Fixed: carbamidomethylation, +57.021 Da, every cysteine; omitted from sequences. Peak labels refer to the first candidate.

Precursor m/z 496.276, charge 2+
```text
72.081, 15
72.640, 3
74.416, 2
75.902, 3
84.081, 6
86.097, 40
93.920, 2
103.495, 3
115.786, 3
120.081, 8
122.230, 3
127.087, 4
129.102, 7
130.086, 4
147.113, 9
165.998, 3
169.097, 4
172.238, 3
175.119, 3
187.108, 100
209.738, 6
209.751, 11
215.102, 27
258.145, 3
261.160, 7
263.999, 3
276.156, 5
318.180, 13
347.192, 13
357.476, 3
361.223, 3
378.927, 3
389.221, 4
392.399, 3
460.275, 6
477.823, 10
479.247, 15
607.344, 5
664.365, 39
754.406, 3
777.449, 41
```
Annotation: 147.11 [y_1], 276.16 [y_2], 347.19 [y_3], 460.28 [y_4], 607.34 [y_5], 664.37 [y_6], 777.45 [y_7], 215.10 [b_2], 129.10 [y_1-H2O], 130.09 [y_1-NH3], 258.15 [y_2-H2O], 187.11 [a_2], 261.16 [FL internal], 318.18 [LGF internal], 389.22 [GFLA internal], 72.08 [immonium V], 84.08 [immonium K-NH3], 86.10 [immonium L/I], 120.08 [immonium F]
Putative peptide: DVLGFLAEK (0.99)
Modified residues: none
Calculated monoisotopic mass: 990.5386 Da
Explained intensity: 79%
Bond coverage: 7 of 8
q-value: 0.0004
Organism: Nitrososphaera viennensis
Precursor neutral mass: 990.537 Da
Order taken from the database: D1-V2

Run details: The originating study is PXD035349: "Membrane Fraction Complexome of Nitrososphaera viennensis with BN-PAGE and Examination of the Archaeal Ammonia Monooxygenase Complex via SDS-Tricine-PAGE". This one is from Nitrososphaera viennensis EN76. The protein sample was treated with trypsin for digestion. Spectra from Q Exactive HF. Where isotope peaks gave a fragment's charge, it was converted to its singly charged m/z.